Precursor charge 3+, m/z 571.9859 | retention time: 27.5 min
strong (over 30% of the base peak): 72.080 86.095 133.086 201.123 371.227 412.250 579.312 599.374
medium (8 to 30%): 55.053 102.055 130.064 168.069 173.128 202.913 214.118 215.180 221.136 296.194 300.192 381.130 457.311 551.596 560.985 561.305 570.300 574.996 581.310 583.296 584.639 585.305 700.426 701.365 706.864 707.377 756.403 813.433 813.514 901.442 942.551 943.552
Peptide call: VTLSNWAELTPELLK
Posterior probability: 90%
Modified residues: none; Elemental formula: C79H128N18O24; Precursor mass error: +0.6 ppm; Explained intensity: 33%; Bonds covered: 6 of 14; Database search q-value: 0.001; Protein: Rhophilin associated tail protein 1 (ROPN1, F6VE27); Protein positions: 59-73; Species: Equus caballus; Precursor neutral mass: 1712.936 Da; Residues the ladder does not order: V1-T2, L3-W6, P11-K15
Peak labels:
- 72.080: Imm-V
- 86.095: Imm-L/I
- 102.055: Imm-E
- 173.128: a_2
- 201.123: b_2
- 296.194: b_3-H2O
- 300.192: y_5^2
- 599.374: y_5
- 700.426: y_6
- 701.365: b_6
- 813.514: y_7
- 901.442: b_8
- 942.551: y_8

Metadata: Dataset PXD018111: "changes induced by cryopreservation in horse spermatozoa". The origin of the sample is Equus caballus. Sample conditions: material: spermatozoa; method: UHPLC-Q-TOF MS/MS, positive mode. The digest was prepared with trypsin. Peptides were fragmented with CID.